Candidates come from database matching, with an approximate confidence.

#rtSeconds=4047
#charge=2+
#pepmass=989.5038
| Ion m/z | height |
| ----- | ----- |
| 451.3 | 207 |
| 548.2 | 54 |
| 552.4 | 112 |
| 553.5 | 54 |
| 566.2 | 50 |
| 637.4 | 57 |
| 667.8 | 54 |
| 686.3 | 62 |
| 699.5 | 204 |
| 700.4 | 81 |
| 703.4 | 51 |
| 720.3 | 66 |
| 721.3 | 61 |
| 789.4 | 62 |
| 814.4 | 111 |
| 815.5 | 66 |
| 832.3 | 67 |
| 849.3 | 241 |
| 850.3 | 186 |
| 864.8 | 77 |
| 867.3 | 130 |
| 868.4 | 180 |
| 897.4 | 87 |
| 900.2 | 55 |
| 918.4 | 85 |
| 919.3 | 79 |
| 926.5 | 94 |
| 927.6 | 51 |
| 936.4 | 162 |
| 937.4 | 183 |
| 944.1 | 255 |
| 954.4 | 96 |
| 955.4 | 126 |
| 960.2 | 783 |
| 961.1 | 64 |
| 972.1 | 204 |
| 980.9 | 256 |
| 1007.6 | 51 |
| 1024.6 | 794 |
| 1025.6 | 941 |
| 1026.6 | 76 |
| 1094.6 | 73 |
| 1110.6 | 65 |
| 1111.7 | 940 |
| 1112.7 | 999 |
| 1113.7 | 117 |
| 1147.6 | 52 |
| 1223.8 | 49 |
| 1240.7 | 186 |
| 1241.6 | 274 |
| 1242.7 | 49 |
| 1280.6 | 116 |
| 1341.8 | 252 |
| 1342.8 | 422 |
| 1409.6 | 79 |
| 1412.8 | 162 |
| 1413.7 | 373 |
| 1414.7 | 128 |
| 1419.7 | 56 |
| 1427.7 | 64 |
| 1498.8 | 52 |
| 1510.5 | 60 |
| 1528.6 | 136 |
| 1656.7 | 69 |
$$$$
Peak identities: y1 (451.3), y2 (552.4), y3 (699.5), y4 (814.4), y5 (927.6), y6 (1024.6), y7 (1111.7), y8 (1240.7), y9 (1341.8), y10 (1412.8), b5 (566.2), b6 (637.4), b8 (867.3), b9 (954.4), y6-NH3 (1007.6), y7-NH3 (1094.6), y8-NH3 (1223.8), b5-H2O (548.2), b7-H2O (720.3), b8-H2O (849.3), b9-H2O (936.4), b13-NH3 (1409.6), y2 isotope (553.5), y3 isotope (700.4), y4 isotope (815.5)
Best hit: YSSEVATESPLDFTK[TMTpro]
Certainty: 0.99
Mods: a TMTpro tag on K15
Precursor mass error: +1.4 ppm
Matched intensity: 38%
Source protein: Nucleolar complex protein 3 homolog (NOC3L, Q8WTT2)
Residues: 779-793
Precursor neutral mass: 1976.993 Da

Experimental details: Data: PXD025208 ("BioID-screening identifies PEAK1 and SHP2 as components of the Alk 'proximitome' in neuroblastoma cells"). Taxonomy: Homo sapiens. The study used BioID proximity labelling to identify proteins near the receptor tyrosine kinase ALK in neuroblastoma cells. Cells expressing inducible ALK-BirA* fusions were stimulated with ALKAL ligands with or without the ALK inhibitor lorlatinib. Biotinylated proteins were pulled down and quantified by TMT multiplexing. Sample details: strain: neuroblastoma cell line expressing inducible ALK-BirA*; material: cells; extract: streptavidin pull-down of biotinylated proteins. The sample was digested using trypsin. For these measurements the instrument was Orbitrap Fusion Lumos and fragmentation was done by CID. Expect fragment mass errors of up to 0.5 m/z.